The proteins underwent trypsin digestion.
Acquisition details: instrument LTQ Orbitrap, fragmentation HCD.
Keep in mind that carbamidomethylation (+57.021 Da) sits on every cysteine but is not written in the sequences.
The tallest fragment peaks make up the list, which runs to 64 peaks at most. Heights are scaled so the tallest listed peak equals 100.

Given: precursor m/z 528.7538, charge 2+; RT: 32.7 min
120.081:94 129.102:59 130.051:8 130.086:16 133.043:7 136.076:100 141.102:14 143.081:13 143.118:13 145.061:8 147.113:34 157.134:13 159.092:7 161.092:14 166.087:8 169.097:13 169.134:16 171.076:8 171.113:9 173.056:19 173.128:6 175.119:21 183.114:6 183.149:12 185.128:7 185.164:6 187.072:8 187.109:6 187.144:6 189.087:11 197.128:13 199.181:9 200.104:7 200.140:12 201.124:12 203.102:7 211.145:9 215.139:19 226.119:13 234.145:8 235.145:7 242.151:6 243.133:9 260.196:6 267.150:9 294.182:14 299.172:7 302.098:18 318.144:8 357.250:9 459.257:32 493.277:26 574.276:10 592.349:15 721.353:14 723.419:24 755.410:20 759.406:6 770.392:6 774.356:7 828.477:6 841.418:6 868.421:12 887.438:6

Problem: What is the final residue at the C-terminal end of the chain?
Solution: K, lysine.

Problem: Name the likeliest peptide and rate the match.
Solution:
#1 DGEYVAQFK (near certain, 99%)

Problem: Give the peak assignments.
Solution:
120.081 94 imm(F)
129.102 59 y1-H2O
130.051 8 ?
130.086 16 y1-NH3
133.043 7 ?
136.076 100 imm(Y)
141.102 14 ?
143.081 13 ?
143.118 13 ?
145.061 8 a2
147.113 34 y1
157.134 13 ?
159.092 7 ?
161.092 14 ?
166.087 8 ?
169.097 13 ?
169.134 16 ?
171.076 8 ?
171.113 9 ?
173.056 19 b2
173.128 6 ?
175.119 21 ?
183.114 6 ?
183.149 12 ?
185.128 7 ?
185.164 6 ?
187.072 8 ?
187.109 6 ?
187.144 6 ?
189.087 11 ?
197.128 13 ?
199.181 9 ?
200.104 7 ?
200.140 12 ?
201.124 12 ?
203.102 7 ?
211.145 9 ?
215.139 19 ?
226.119 13 ?
234.145 8 ?
235.145 7 ?
242.151 6 ?
243.133 9 ?
260.196 6 ?
267.150 9 ?
294.182 14 y2
299.172 7 int. VAQ
302.098 18 b3
318.144 8 ?
357.250 9 ?
459.257 32 ?
493.277 26 y4
574.276 10 ?
592.349 15 y5
721.353 14 ?
723.419 24 ?
755.410 20 y6
759.406 6 ?
770.392 6 ?
774.356 7 ?
828.477 6 ?
841.418 6 ?
868.421 12 ?
887.438 6 ?

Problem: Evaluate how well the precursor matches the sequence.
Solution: The m/z should be 528.7535 in theory, so the error is +0.6 ppm.

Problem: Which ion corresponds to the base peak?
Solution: The signal at m/z 136.076 is annotated imm(Y): the immonium ion of tyrosine.

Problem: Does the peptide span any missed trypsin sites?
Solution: None.